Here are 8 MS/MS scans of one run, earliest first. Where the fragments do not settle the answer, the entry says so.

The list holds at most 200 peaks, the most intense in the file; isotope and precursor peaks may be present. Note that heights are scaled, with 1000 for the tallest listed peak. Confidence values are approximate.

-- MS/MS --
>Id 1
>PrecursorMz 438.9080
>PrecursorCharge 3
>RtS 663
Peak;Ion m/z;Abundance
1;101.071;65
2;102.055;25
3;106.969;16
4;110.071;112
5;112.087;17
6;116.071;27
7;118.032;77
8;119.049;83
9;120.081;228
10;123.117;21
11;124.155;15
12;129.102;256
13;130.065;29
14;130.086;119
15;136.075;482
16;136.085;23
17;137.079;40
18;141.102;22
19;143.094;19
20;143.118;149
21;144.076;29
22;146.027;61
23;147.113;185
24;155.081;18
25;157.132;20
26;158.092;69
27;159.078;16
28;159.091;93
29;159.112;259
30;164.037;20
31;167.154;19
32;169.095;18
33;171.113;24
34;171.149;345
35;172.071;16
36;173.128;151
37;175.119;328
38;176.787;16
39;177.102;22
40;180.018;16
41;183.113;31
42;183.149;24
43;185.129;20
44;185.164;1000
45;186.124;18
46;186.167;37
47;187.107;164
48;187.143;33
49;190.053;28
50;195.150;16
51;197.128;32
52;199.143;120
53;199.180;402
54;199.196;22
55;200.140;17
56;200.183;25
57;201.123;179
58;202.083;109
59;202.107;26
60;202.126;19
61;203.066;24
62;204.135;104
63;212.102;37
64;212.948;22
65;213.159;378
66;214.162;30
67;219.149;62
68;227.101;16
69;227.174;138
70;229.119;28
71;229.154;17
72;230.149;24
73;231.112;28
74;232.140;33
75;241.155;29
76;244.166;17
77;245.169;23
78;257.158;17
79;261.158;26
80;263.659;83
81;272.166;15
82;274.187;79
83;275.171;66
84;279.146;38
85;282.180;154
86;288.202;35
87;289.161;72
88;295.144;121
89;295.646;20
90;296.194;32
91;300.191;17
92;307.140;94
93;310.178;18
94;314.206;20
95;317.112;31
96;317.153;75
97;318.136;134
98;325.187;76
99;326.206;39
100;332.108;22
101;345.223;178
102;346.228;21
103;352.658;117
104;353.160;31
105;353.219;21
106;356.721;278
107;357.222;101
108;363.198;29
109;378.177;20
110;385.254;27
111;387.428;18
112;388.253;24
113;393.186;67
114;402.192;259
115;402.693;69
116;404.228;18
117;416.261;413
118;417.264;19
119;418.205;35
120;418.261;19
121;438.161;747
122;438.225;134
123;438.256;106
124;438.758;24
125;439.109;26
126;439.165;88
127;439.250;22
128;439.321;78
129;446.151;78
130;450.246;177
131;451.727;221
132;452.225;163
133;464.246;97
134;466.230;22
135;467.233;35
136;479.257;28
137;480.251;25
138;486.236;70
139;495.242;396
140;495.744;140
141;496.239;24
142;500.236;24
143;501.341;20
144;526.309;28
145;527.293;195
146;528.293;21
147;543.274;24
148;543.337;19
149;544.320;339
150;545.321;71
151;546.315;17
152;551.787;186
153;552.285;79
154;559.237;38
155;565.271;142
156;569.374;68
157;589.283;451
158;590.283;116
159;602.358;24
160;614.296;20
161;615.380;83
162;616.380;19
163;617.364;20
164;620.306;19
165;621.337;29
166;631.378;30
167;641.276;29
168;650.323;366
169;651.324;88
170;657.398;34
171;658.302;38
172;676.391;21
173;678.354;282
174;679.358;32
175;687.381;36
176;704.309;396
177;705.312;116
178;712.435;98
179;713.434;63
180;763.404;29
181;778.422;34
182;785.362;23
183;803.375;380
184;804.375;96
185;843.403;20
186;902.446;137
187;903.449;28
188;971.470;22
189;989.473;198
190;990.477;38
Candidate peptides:
- VLLSVVDHYNR - 0.99
Formula: C59H95N17O17
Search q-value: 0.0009
Protein's organism: Dictyostelium discoideum
Precursor neutral mass: 1313.702 Da
Ions assigned: [(175.119, "y1"), (289.161, "y2"), (589.283, "y4"), (295.144, "y4(2+)"), (704.309, "y5"), (352.658, "y5(2+)"), (803.375, "y6"), (402.192, "y6(2+)"), (902.446, "y7"), (451.727, "y7(2+)"), (989.473, "y8"), (495.242, "y8(2+)"), (551.787, "y9(2+)"), (213.159, "b2"), (158.092, "y1-NH3"), (785.362, "y6-H2O"), (393.186, "y6-H2O(2+)"), (971.470, "y8-H2O"), (486.236, "y8-H2O(2+)"), (543.274, "y9-NH3(2+)"), (195.150, "b2-H2O"), (185.164, "a2"), (159.112, "internal-SV-CO"), (169.095, "internal-SV-H2O"), (171.149, "internal-VV-CO"), (173.128, "internal-LS-CO"), (183.113, "internal-LS-H2O"), (187.107, "internal-SV"), (199.143, "internal-VV"), (199.180, "internal-LL-CO"), (201.123, "internal-LS"), (227.174, "internal-LL"), (282.180, "internal-LSV-H2O"), (296.194, "internal-LLS-H2O"), (300.191, "internal-LSV"), (314.206, "internal-LLS"), (110.071, "immonium H"), (112.087, "immonium R-NH3"), (136.075, "immonium Y"), (137.079, "immonium Y 13C"), (186.167, "a2 13C"), (200.183, "internal-LL-CO 13C"), (202.126, "internal-LS 13C"), (214.162, "b2 13C"), (295.646, "y4(2+) 13C"), (353.160, "y5(2+) 13C"), (402.693, "y6(2+) 13C"), (452.225, "y7(2+) 13C"), (495.744, "y8(2+) 13C"), (552.285, "y9(2+) 13C"), (590.283, "y4 13C"), (705.312, "y5 13C"), (804.375, "y6 13C"), (903.449, "y7 13C"), (990.477, "y8 13C")]

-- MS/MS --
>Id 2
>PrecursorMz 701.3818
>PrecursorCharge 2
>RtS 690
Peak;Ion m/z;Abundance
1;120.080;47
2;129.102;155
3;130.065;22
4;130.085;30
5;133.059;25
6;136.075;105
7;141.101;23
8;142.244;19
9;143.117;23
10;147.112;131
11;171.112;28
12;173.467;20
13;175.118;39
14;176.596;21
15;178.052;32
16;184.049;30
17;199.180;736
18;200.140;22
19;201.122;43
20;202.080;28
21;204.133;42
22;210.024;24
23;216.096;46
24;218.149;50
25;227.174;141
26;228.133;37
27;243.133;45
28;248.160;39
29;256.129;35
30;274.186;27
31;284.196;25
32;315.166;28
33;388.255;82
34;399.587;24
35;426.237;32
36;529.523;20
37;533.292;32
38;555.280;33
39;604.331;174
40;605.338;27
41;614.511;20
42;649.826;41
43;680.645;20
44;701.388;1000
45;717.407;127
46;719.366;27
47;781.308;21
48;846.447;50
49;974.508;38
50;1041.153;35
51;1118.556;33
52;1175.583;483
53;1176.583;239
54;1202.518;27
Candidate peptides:
- LIGGSQQ(+0.98)ISEGLAK - 0.95
Formula: C60H104N16O22
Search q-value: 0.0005
Protein's organism: Dictyostelium discoideum
Precursor neutral mass: 1400.749 Da
Ions assigned: [(147.112, "y1"), (218.149, "y2"), (388.255, "y4"), (604.331, "y6"), (717.407, "y7"), (846.447, "y8"), (974.508, "y9"), (1118.556, "y11"), (1175.583, "y12"), (227.174, "b2"), (284.196, "b3"), (129.102, "y1-H2O"), (130.085, "y1-NH3"), (200.140, "y2-H2O"), (201.122, "y2-NH3"), (199.180, "a2"), (143.117, "internal-IG-CO"), (171.112, "internal-IG"), (202.080, "internal-GGS"), (216.096, "internal-SQ"), (228.133, "internal-IGG"), (243.133, "internal-Q(+0.98)I"), (315.166, "internal-IGGS"), (605.338, "y6 13C"), (1176.583, "y12 13C")]

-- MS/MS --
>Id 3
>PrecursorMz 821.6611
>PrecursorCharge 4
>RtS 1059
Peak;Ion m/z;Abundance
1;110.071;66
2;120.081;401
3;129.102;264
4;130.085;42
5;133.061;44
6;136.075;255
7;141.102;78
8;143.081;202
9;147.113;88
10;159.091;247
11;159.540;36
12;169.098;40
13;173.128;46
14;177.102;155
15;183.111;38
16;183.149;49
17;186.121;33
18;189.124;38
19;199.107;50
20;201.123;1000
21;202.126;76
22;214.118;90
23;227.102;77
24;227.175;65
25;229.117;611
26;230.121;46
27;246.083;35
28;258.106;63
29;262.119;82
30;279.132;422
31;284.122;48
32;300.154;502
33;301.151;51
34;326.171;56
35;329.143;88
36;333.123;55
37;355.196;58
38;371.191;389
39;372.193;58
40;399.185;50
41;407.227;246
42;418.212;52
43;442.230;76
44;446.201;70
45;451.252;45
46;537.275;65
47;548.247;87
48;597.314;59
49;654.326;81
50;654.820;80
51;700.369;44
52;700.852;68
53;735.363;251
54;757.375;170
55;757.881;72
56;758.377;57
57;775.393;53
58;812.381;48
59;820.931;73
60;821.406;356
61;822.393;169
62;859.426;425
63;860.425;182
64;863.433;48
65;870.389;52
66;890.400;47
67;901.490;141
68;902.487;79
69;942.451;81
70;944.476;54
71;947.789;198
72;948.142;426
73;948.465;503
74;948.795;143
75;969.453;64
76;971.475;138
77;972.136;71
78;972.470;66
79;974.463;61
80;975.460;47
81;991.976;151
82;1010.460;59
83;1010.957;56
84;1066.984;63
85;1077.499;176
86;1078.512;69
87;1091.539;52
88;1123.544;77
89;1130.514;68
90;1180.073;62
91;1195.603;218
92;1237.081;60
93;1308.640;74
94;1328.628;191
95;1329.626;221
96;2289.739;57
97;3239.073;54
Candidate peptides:
- DIAAAPEGSIILLHAC(+57.02)AHN(+0.98)PTGVDPTAEQWK - 0.85
- something else - 0.15
Formula: C144H223N39O47S
Protein's organism: Dictyostelium discoideum
Precursor neutral mass: 3282.615 Da
Ions assigned: [(147.113, "y1"), (859.426, "y7"), (974.463, "y8"), (537.275, "y9(2+)"), (1328.628, "y12"), (1010.460, "y18(2+)"), (1066.984, "y19(2+)"), (1123.544, "y20(2+)"), (1180.073, "y21(2+)"), (1308.640, "y24(2+)"), (948.142, "y26(3+)"), (229.117, "b2"), (300.154, "b3"), (371.191, "b4"), (442.230, "b5"), (812.381, "b9"), (129.102, "y1-H2O"), (130.085, "y1-NH3"), (201.123, "a2"), (141.102, "internal-AP-CO"), (143.081, "internal-AA"), (169.098, "internal-AP"), (199.107, "internal-PT"), (214.118, "internal-AAA"), (227.102, "internal-PE"), (227.175, "internal-II"), (258.106, "internal-EQ"), (284.122, "internal-PEG"), (329.143, "internal-AEQ"), (355.196, "internal-PTGV"), (399.185, "internal-PTAE"), (110.071, "immonium H"), (159.091, "immonium W"), (202.126, "a2 13C"), (230.121, "b2 13C"), (372.193, "b4 13C"), (860.425, "y7 13C"), (975.460, "y8 13C"), (1010.957, "y18(2+) 13C"), (1329.626, "y12 13C")]

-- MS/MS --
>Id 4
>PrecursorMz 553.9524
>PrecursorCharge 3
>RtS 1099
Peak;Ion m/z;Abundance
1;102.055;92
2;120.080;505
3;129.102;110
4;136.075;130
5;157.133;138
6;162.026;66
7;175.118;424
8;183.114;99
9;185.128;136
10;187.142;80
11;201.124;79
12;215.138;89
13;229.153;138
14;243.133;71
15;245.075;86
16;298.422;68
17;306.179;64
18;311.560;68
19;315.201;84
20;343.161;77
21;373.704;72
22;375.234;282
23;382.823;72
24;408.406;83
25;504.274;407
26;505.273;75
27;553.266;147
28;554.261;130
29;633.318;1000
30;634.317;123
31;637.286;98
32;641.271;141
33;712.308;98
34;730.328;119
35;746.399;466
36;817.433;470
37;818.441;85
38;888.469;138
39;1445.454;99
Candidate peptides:
- IATEDQ(+0.98)LAAIEETVR - 0.90
Formula: C70H118N18O28
Protein's organism: Dictyostelium discoideum
Precursor neutral mass: 1658.835 Da
Ions assigned: [(175.118, "y1"), (375.234, "y3"), (504.274, "y4"), (633.318, "y5"), (746.399, "y6"), (373.704, "y6(2+)"), (817.433, "y7"), (888.469, "y8"), (185.128, "b2"), (641.271, "b6-H2O"), (157.133, "a2"), (183.114, "internal-TV-H2O"), (201.124, "internal-TV"), (215.138, "internal-Q(+0.98)L-CO"), (243.133, "internal-Q(+0.98)L"), (245.075, "internal-ED"), (102.055, "immonium E"), (505.273, "y4 13C"), (634.317, "y5 13C"), (818.441, "y7 13C")]

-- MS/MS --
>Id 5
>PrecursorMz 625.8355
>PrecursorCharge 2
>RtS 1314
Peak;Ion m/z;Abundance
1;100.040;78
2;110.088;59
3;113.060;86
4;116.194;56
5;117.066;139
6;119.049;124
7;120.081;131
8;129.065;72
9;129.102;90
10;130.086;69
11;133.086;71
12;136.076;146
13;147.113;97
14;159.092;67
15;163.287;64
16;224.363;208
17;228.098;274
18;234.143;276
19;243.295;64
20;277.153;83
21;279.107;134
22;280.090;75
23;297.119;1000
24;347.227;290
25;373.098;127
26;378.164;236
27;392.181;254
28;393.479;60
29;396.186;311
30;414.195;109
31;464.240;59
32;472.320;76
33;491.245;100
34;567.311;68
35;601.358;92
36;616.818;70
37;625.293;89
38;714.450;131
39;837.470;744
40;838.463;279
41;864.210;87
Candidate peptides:
- (+27.99)-AQSVVDYLISK - 0.90
Formula: C56H91N13O19
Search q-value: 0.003
Precursor neutral mass: 1249.656 Da
Ions assigned: [(147.113, "y1"), (234.143, "y2"), (347.227, "y3"), (837.470, "y7"), (100.040, "b1"), (228.098, "b2"), (414.195, "b4"), (129.102, "y1-H2O"), (130.086, "y1-NH3"), (567.311, "y10-H2O(2+)"), (297.119, "b3-H2O"), (396.186, "b4-H2O"), (616.818, "prec-H2O(2+)"), (277.153, "internal-YL"), (378.164, "internal-VDY"), (392.181, "internal-DYL"), (136.076, "immonium Y")]

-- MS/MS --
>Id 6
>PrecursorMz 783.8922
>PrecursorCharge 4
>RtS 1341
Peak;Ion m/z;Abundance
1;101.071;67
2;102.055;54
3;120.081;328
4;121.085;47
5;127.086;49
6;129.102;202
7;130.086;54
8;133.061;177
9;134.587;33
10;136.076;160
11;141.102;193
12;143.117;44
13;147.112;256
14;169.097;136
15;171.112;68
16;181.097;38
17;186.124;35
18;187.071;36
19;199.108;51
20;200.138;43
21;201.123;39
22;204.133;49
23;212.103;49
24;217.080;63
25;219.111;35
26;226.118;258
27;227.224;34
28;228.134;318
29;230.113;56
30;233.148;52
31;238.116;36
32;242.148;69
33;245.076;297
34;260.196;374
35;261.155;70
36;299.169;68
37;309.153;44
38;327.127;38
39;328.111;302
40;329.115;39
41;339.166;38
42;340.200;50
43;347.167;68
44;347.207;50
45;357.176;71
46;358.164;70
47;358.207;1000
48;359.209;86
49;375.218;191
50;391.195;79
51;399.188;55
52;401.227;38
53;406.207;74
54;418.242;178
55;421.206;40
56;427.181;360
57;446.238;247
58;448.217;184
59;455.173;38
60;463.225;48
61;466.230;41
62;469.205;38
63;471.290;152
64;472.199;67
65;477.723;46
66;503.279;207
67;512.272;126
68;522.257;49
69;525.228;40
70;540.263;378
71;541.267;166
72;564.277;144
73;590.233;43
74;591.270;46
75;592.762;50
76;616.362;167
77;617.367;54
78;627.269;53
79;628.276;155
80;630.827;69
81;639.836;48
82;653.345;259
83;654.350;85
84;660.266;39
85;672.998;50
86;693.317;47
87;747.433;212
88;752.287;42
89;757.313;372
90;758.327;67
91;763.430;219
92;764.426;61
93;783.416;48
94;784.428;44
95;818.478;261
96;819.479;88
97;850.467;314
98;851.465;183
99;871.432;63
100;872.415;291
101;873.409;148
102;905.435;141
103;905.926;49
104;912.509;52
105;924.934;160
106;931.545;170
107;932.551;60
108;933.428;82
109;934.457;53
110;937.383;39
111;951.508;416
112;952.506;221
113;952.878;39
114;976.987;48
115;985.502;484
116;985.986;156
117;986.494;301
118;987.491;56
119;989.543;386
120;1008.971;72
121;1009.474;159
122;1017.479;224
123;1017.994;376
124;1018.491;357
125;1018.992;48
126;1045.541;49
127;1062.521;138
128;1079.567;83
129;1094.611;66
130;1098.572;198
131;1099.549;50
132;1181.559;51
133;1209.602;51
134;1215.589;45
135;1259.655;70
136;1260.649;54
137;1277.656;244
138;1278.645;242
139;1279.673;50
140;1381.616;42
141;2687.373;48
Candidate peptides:
- AGVFAPN(+0.98)DVIIPAGPTGM(+15.99)EPTQTSFLQDLK with an M+1 precursor - 0.90
Formula: C140H219N33O46S
Protein's organism: Dictyostelium discoideum
Precursor neutral mass: 3131.540 Da (M+1 peak)
Ions assigned: [(147.112, "y1"), (260.196, "y2"), (375.218, "y3"), (503.279, "y4"), (616.362, "y5"), (763.430, "y6"), (850.467, "y7"), (951.508, "y8"), (1079.567, "y9"), (1277.656, "y11"), (933.428, "y17(2+)"), (1017.479, "y19(2+)"), (228.134, "b3"), (446.238, "b5"), (872.415, "b9"), (985.502, "b10"), (1098.572, "b11"), (129.102, "y1-H2O"), (130.086, "y1-NH3"), (1062.521, "y9-NH3"), (1259.655, "y11-H2O"), (630.827, "y11-NH3(2+)"), (924.934, "y17-NH3(2+)"), (1008.971, "y19-NH3(2+)"), (101.071, "a2"), (200.138, "a3"), (418.242, "a5"), (226.118, "internal-PAG"), (328.111, "internal-PN(+0.98)D"), (357.176, "internal-LQD"), (427.181, "internal-PN(+0.98)DV"), (540.263, "internal-PN(+0.98)DVI"), (653.345, "internal-PN(+0.98)DVII"), (102.055, "immonium E"), (120.081, "immonium F"), (121.085, "immonium F 13C"), (329.115, "internal-PN(+0.98)D 13C"), (541.267, "internal-PN(+0.98)DVI 13C"), (617.367, "y5 13C"), (654.350, "internal-PN(+0.98)DVII 13C"), (851.465, "y7 13C"), (952.506, "y8 13C"), (1009.474, "y19-NH3(2+) 13C"), (1260.649, "y11-H2O 13C")]

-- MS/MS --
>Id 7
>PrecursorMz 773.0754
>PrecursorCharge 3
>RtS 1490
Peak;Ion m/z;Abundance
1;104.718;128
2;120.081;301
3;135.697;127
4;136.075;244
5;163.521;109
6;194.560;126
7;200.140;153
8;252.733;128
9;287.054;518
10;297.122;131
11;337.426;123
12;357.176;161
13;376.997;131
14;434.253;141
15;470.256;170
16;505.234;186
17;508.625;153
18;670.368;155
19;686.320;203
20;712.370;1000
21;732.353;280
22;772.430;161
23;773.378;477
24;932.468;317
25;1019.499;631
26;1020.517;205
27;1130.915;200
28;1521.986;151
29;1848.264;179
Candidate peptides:
- LENLLSTIEGNLSSLNLESNR with an M+1 precursor - 0.90
Formula: C97H166N28O37
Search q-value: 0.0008
Protein's organism: Dictyostelium discoideum
Precursor neutral mass: 2316.204 Da (M+1 peak)
Ions assigned: [(505.234, "y4"), (732.353, "y6"), (932.468, "y8"), (1019.499, "y9"), (357.176, "b3"), (470.256, "b4"), (670.368, "b6")]

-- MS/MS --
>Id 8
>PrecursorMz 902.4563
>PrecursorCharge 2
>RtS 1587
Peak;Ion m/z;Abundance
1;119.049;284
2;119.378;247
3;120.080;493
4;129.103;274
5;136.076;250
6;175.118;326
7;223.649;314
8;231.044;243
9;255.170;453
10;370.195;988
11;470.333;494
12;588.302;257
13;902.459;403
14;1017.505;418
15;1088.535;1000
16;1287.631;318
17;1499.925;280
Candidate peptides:
- (+27.99)-LLDFAQAGENVGC(+57.02)LLR - 0.35
- something else - 0.65
Precursor neutral mass: 1802.898 Da
Ions assigned: [(175.118, "y1"), (1017.505, "y9"), (1088.535, "y10"), (1287.631, "y12"), (255.170, "b2"), (370.195, "b3"), (588.302, "b5"), (120.080, "immonium F")]

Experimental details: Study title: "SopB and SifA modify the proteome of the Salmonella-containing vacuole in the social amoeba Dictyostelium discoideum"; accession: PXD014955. Organisms in this study: Dictyostelium discoideum and Salmonella enterica subsp. enterica serovar Typhimurium str. 14028S. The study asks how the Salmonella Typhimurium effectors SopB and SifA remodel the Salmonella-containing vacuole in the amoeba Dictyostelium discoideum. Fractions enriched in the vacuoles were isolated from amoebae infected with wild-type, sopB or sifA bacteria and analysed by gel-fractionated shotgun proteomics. Conditions of this sample: fraction: gel slice 7. Proteolysis was carried out with trypsin. Spectra were recorded on Q Exactive using HCD fragmentation.